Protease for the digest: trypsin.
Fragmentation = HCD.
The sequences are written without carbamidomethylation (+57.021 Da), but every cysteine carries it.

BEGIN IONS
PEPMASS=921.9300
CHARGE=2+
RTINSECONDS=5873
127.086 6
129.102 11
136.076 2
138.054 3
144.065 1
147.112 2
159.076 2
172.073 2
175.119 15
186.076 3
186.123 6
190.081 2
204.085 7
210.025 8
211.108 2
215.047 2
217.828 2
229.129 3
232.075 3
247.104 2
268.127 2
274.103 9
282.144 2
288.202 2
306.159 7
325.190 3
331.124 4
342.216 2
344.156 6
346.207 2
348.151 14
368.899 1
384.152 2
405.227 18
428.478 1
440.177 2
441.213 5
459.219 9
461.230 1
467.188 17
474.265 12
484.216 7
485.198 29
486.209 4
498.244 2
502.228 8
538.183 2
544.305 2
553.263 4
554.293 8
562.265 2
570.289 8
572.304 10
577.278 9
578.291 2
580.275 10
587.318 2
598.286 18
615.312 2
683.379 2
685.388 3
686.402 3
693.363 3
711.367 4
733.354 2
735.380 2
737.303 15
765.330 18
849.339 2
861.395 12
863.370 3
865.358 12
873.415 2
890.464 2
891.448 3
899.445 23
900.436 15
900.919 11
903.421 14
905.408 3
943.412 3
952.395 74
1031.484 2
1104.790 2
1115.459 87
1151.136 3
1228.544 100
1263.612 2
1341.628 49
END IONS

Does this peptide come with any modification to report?
Yes - carbamylation on K5.

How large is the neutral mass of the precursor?
Take the m/z, subtract 1.00728, multiply what remains by 2, and you get 1841.845 Da.

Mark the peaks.
y1	175.12
y2	306.16
y3	405.23
y5	577.28
y6	737.30
y7	865.36
y8	952.40
y9	1115.46
y10	1228.54
y11	1341.63
b2	159.08
b3	274.10
b4	331.12
b5	502.23
b6	615.31
b8	891.45
b5-H2O	484.22
b5-NH3	485.20
b6-NH3	598.29
b7-NH3	711.37
a6	587.32
internal-GK[Carbamyl]	229.13
internal-GK[Carbamyl]I	342.22
internal-DGK[Carbamyl]	344.16
imm(Y)	136.08

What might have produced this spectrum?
{"TGDGK[Carbamyl]ILYSQCGDVMR": "98%"}

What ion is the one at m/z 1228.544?
Peak at m/z 1228.544, assigned y10: the last 10 residues (LYSQCGDVMR), charge 1+.

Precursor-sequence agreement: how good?
m/z (calc) = 921.9273; error = +2.9 ppm.

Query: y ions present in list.
y1, y2, y3, y5, y6, y7, y8, y9, y10 and y11.

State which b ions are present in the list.
b2, b3, b4, b5, b6 and b8.